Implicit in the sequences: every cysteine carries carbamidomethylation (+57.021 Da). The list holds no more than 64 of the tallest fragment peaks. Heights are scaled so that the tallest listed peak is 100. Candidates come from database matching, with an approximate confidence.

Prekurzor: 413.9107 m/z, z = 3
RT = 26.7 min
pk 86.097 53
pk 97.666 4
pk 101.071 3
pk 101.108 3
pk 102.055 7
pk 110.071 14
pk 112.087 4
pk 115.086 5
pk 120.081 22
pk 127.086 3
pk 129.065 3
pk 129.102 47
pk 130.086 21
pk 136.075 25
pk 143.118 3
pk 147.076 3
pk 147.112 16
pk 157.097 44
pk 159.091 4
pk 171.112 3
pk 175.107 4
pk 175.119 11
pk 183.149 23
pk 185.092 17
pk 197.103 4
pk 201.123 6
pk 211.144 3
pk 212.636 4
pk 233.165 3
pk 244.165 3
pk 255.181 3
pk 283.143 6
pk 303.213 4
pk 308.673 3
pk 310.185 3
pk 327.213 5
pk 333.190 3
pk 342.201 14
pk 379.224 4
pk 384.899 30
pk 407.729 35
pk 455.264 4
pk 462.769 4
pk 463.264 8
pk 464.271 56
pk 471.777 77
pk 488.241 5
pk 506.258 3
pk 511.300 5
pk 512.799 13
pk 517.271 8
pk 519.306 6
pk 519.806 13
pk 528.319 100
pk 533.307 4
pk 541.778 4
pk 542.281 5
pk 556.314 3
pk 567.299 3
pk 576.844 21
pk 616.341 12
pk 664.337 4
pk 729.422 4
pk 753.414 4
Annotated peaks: 86.10 -> imm(L/I); 101.11 -> imm(K); 112.09 -> imm(R-NH3); 129.10 -> y1-H2O; 130.09 -> y1-NH3; 143.12 -> int(IG-CO); 147.11 -> y1; 157.10 -> a2; 171.11 -> int(IG); 183.15 -> int(PI-CO); 185.09 -> b2; 211.14 -> int(PI); 303.21 -> y2; 308.67 -> y5^2; 327.21 -> int(IGR); 384.90 -> y10^3; 462.77 -> y8-H2O^2; 463.26 -> y8-NH3^2; 471.78 -> y8^2; 511.30 -> b5; 519.81 -> y9-NH3^2; 528.32 -> y9^2; 576.84 -> y10^2; 616.34 -> y5; 729.42 -> y6
Assignment: SPIGRIPSQ[+0.9840]RK
Confidence: 95%
Chemical formula: C53H94N18O16
Explained intensity: 62%
Cleavages seen: 7 of 10
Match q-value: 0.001
Order not shown by the fragments: G4-R5, P7-Q9

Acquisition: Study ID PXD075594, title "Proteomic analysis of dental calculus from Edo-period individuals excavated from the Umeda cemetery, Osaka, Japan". The sample: organism: Homo sapiens; material: dental calculus (archaeological). The proteins were cleaved with trypsin. The mass spectrometer used was Q Exactive Plus, with HCD as the fragmentation method.